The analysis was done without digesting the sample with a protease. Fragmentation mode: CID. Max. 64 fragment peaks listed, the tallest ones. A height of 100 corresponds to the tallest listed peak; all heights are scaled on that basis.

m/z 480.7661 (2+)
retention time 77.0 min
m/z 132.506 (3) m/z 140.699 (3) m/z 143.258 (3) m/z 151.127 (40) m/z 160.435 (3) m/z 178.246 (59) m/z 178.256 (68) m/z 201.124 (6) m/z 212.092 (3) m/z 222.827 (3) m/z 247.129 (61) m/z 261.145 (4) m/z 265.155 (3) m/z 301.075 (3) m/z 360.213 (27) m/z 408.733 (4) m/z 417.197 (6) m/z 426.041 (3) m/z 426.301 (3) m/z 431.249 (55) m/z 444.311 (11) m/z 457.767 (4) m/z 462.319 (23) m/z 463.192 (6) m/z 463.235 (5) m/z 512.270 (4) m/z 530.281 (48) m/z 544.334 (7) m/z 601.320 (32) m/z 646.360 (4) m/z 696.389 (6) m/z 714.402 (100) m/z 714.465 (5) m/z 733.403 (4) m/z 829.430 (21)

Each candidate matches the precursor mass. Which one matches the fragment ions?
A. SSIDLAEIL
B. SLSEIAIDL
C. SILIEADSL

B. How many b and y ions does each candidate match? 1 for A, 10 for B and 2 for C.

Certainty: very high
Annotated peaks:
* 201.124 = b2+
* 247.129 = y2+
* 360.213 = y3+
* 417.197 = b4+
* 431.249 = y4+
* 512.270 = b5-H2O+
* 530.281 = b5+
* 544.334 = y5+
* 601.320 = b6+
* 696.389 = b7-H2O+
* 714.402 = b7+
* 829.430 = b8+